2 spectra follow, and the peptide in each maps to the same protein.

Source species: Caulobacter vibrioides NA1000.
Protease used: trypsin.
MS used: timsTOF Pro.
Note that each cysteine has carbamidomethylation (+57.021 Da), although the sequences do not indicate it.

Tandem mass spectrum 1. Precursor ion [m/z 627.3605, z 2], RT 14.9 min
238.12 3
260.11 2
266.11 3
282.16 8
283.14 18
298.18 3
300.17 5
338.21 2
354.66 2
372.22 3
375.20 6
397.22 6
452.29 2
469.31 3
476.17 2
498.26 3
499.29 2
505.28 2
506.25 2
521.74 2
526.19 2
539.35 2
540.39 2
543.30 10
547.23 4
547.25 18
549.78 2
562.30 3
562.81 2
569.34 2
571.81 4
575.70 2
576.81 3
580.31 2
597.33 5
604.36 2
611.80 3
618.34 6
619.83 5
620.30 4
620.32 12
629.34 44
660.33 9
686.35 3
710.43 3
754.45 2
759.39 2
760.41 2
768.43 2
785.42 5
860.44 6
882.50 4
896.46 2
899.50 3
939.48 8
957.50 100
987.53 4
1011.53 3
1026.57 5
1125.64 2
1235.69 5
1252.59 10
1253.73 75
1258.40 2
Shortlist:
#1 KVQIVGEQPQK, near certain, 99%
Ions assigned:
238.12 3 unassigned
260.11 2 unassigned
266.11 3 unassigned
282.16 8 unassigned
283.14 18 unassigned
298.18 3 unassigned
300.17 5 unassigned
338.21 2 b3-H2O
354.66 2 unassigned
372.22 3 y3
375.20 6 unassigned
397.22 6 unassigned
452.29 2 b4-NH3
469.31 3 b4
476.17 2 unassigned
498.26 3 unassigned
499.29 2 unassigned
505.28 2 unassigned
506.25 2 unassigned
521.74 2 unassigned
526.19 2 unassigned
539.35 2 unassigned
540.39 2 unassigned
543.30 10 unassigned
547.23 4 unassigned
547.25 18 unassigned
549.78 2 unassigned
562.30 3 unassigned
562.81 2 unassigned
569.34 2 unassigned
571.81 4 unassigned
575.70 2 unassigned
576.81 3 unassigned
580.31 2 unassigned
597.33 5 unassigned
604.36 2 unassigned
611.80 3 unassigned
618.34 6 unassigned
619.83 5 unassigned
620.30 4 unassigned
620.32 12 unassigned
629.34 44 y5
660.33 9 unassigned
686.35 3 y6
710.43 3 unassigned
754.45 2 b7
759.39 2 unassigned
760.41 2 unassigned
768.43 2 unassigned
785.42 5 y7
860.44 6 unassigned
882.50 4 b8
896.46 2 unassigned
899.50 3 unassigned
939.48 8 unassigned
957.50 100 unassigned
987.53 4 unassigned
1011.53 3 unassigned
1026.57 5 y9
1125.64 2 y10
1235.69 5 unassigned
1252.59 10 unassigned
1253.73 75 prec
1258.40 2 unassigned

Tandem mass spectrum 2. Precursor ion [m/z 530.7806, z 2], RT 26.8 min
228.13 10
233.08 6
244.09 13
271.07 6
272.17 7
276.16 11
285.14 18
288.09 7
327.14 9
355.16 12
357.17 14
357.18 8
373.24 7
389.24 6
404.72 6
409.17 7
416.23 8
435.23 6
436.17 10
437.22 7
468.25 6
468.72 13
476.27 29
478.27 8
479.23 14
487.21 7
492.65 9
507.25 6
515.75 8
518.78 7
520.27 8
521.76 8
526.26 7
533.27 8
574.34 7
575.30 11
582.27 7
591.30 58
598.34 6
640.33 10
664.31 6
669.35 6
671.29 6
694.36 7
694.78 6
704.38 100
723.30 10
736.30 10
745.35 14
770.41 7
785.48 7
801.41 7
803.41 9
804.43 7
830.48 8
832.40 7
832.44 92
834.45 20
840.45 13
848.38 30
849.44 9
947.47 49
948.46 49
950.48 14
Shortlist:
#1 LDGAIDSLEK, near certain, 99%
Ions assigned:
228.13 10 unassigned
233.08 6 unassigned
244.09 13 DGA internal
271.07 6 unassigned
272.17 7 unassigned
276.16 11 y2
285.14 18 unassigned
288.09 7 unassigned
327.14 9 unassigned
355.16 12 unassigned
357.17 14 unassigned
357.18 8 b4
373.24 7 unassigned
389.24 6 y3
404.72 6 unassigned
409.17 7 unassigned
416.23 8 unassigned
435.23 6 unassigned
436.17 10 unassigned
437.22 7 unassigned
468.25 6 unassigned
468.72 13 unassigned
476.27 29 y4
478.27 8 unassigned
479.23 14 unassigned
487.21 7 unassigned
492.65 9 unassigned
507.25 6 unassigned
515.75 8 unassigned
518.78 7 unassigned
520.27 8 unassigned
521.76 8 unassigned
526.26 7 unassigned
533.27 8 unassigned
574.34 7 unassigned
575.30 11 unassigned
582.27 7 unassigned
591.30 58 y5
598.34 6 unassigned
640.33 10 unassigned
664.31 6 unassigned
669.35 6 unassigned
671.29 6 unassigned
694.36 7 unassigned
694.78 6 unassigned
704.38 100 y6
723.30 10 unassigned
736.30 10 unassigned
745.35 14 unassigned
770.41 7 unassigned
785.48 7 unassigned
801.41 7 unassigned
803.41 9 unassigned
804.43 7 unassigned
830.48 8 unassigned
832.40 7 unassigned
832.44 92 y8
834.45 20 unassigned
840.45 13 unassigned
848.38 30 unassigned
849.44 9 unassigned
947.47 49 y9
948.46 49 unassigned
950.48 14 unassigned

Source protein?
Cation/multidrug efflux pump acrB4 (acrB4, A0A0H3C9A9).

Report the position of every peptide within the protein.
KVQIVGEQPQK (176-186), LDGAIDSLEK (233-242).

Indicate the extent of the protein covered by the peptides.
Coverage = 21/1032 residues = 2%.